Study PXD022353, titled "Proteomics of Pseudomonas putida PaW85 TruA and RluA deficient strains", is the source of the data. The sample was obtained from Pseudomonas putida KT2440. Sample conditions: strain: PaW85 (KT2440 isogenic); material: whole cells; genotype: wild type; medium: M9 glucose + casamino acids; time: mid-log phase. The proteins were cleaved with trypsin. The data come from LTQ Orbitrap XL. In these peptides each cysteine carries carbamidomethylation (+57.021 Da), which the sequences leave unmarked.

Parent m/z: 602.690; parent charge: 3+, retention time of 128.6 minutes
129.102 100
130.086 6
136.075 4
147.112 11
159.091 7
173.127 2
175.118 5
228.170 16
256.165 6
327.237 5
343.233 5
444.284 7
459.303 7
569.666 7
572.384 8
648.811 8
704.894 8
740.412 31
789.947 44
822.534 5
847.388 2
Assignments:
- 147.112: y1
- 459.303: y4
- 572.384: y5
- 343.233: y6^2
- 822.534: y7
- 704.894: y12^2
- 740.412: y13^2
- 789.947: y14^2
- 569.666: y15^3
- 228.170: b2
- 327.237: b3
- 129.102: y1-H2O
- 130.086: y1-NH3
Candidate: VKVASEQLEHLLGVRK (prob. 85%); VKVTGEQLEHLLGVRK (prob. 10%)
Another sequence also explains some of the peaks.
Molecular formula: C80H140N24O23; Bonds covered: 9 of 15; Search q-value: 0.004; Protein: Lon protease (lon-II, Q88KI8); Organism: Pseudomonas putida; Measured neutral mass: 1805.048 Da